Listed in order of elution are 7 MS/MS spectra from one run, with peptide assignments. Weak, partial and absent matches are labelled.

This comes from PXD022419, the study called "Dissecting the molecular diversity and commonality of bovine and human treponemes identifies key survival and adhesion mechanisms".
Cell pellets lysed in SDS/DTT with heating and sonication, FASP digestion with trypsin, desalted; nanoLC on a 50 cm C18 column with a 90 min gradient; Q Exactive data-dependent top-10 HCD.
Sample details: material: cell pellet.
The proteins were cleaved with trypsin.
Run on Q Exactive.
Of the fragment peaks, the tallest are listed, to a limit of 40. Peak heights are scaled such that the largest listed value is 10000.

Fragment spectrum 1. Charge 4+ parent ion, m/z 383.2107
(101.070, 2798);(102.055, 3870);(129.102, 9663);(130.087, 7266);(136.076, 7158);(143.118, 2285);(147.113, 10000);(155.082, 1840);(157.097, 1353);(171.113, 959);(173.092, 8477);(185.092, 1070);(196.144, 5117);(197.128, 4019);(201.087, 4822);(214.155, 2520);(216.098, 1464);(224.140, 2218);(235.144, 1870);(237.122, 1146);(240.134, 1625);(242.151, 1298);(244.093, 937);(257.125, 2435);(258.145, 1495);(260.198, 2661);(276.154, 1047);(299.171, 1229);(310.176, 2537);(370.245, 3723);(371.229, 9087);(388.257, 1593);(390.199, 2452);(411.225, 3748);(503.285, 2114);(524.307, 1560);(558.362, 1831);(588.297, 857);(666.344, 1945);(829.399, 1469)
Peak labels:
147.113,y1 +K
260.198,y2 +I
388.257,y3 +Q
558.362,y5 +GI
201.087,b2 +AE
129.102,y1-H2O
130.087,y1-NH3
370.245,y3-H2O
371.229,y3-NH3
173.092,a2
240.134,internal SGI-H2O
258.145,internal SGI
299.171,internal GIQ
101.070,immonium Q
102.055,immonium E
Peptide call: AEEKKDSPSGIQIK (0.90)
Share of listed intensity explained: 56% | Bonds covered: 5 of 13 | Observed mass: 1528.814 Da

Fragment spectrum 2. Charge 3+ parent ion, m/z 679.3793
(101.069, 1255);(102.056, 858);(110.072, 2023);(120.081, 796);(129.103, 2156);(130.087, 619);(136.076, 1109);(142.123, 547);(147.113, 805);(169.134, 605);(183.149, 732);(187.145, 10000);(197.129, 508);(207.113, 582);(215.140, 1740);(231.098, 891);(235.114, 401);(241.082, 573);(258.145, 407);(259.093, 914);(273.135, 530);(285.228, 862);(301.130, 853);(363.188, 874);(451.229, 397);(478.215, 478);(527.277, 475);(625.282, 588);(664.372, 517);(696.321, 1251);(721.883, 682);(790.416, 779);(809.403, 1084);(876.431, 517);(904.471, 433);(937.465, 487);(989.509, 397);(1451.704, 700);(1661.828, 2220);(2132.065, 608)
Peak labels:
147.113,y1 +K
129.103,y1-H2O
130.087,y1-NH3
258.145,y2-H2O
102.056,immonium E
110.072,immonium H
120.081,immonium F
Peptide call: FLDHLKVPVISSNVNPEK (0.60)
Observed mass: 2035.116 Da
Looks chimeric with: TIEELGIYHPIAAEDKQIAFDSEK, 4+, precursor 680.10. Ions: b2 215.140, y3 363.188, y4 478.215, y5 625.282, y6 696.321, y7 809.403, y8 937.465, y13 1451.704, y15 1661.828, y19 2132.065

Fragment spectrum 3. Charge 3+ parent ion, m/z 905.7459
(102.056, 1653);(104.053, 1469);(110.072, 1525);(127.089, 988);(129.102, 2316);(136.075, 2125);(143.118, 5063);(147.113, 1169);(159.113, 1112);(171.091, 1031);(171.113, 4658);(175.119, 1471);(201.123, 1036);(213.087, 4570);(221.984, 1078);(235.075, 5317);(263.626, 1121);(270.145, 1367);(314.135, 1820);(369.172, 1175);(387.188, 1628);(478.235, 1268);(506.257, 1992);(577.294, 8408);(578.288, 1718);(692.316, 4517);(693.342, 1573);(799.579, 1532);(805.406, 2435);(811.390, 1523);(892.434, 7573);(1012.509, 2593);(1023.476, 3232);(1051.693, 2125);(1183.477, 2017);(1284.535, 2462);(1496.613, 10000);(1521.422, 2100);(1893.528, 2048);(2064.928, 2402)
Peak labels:
175.119,y1 +R
506.257,y4 +ETT
577.294,y5 +A
692.316,y6 +D
805.406,y7 +L
892.434,y8 +S
1023.476,y9 +M
1284.535,y11 +TC[Carbamidomethyl]
1496.613,y13 +PD
171.113,b2 +GL
387.188,b4 +ES
369.172,b4-H2O
143.118,a2
201.123,internal IS
213.087,internal PD
235.075,internal SM[Oxidation]
314.135,internal PDT
102.056,immonium E
104.053,immonium M
Peptide call: GLESVSAEISM[Oxidation]VPDTC[Carbamidomethyl]MSLDAETTR (0.90)
Share of listed intensity explained: 67% | Bonds covered: 11 of 24 | Observed mass: 2714.216 Da

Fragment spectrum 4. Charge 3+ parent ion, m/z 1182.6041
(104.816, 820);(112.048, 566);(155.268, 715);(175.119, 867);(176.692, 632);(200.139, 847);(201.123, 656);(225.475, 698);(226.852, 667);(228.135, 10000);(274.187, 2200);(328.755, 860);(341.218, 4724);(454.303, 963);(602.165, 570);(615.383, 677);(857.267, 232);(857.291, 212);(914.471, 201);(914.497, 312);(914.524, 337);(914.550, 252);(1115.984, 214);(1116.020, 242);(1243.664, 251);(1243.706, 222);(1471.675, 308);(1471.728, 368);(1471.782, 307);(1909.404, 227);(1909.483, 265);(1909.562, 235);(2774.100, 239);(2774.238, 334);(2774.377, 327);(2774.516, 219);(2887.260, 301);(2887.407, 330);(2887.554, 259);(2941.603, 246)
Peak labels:
175.119,y1 +R
274.187,y2 +V
615.383,y5 +IVE
914.524,y8 +ALD
1243.664,y11 +SNQ
228.135,b2 +IN
341.218,b3 +L
454.303,b4 +I
200.139,a2
201.123,internal IS
Peptide call: INLISPPYEQADNKLTMM[Oxidation]LNSNQALDIVEVR (0.50) or INLISPPYEQADNKLTM[Oxidation]MLNSNQALDIVEVR (0.35)
Localization is not certain.
Observed mass: 3544.790 Da

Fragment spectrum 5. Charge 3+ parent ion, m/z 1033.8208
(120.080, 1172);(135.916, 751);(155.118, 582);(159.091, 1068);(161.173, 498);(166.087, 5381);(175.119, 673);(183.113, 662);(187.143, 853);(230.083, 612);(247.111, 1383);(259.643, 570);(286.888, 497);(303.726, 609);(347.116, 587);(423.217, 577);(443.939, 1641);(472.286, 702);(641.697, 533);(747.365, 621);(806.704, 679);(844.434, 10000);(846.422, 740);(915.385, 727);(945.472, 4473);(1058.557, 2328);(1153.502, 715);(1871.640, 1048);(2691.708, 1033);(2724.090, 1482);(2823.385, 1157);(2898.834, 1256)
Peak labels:
175.119,y1 +R
472.286,y4 +PSL
844.434,y8
945.472,y9 +T
1058.557,y10 +I
247.111,b2 +VM[Oxidation]
183.113,b2-CH4SO
347.116,internal WC[Carbamidomethyl]
120.080,immonium F
159.091,immonium W
Peptide call: VM[Oxidation]WC[Carbamidomethyl]FYEHPAIDFTDIITPGSMPSLR (0.60)
Observed mass: 3098.441 Da

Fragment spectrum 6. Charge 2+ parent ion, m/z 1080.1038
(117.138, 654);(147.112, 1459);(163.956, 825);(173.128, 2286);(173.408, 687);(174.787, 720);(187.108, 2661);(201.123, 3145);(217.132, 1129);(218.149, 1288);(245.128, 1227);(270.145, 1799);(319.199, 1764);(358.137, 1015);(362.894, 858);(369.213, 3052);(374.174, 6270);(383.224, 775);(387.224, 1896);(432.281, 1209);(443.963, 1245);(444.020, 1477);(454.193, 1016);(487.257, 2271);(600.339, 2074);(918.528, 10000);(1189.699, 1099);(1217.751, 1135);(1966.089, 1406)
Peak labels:
147.112,y1 +K
218.149,y2 +A
319.199,y3 +T
432.281,y4 +I
918.528,y8
187.108,b2 +VS
387.224,b4 +IS
201.123,y2-NH3
369.213,b4-H2O
217.132,internal PF-CO
245.128,internal PF
358.137,internal NGAD
374.174,internal PFE
487.257,internal IPFE
600.339,internal PFEII
Peptide call: VSISINGADIGTIPFEIITAK (0.90)
Share of listed intensity explained: 72% | Bonds covered: 7 of 20 | Observed mass: 2158.193 Da

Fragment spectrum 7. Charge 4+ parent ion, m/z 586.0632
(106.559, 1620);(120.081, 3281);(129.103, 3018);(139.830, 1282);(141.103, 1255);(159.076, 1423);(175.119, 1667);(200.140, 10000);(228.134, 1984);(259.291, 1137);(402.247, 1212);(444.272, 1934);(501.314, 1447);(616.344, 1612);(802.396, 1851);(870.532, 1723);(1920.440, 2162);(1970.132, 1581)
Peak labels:
175.119,y1 +R
402.247,y3 +NL
501.314,y4 +V
616.344,y5 +D
802.396,y7 +DA
228.134,b2 +NI
200.140,a2
Peptide call: NIEDAVEEIKTALLDADVNLR (0.90)
Share of listed intensity explained: 49% | Bonds covered: 6 of 20 | Observed mass: 2340.224 Da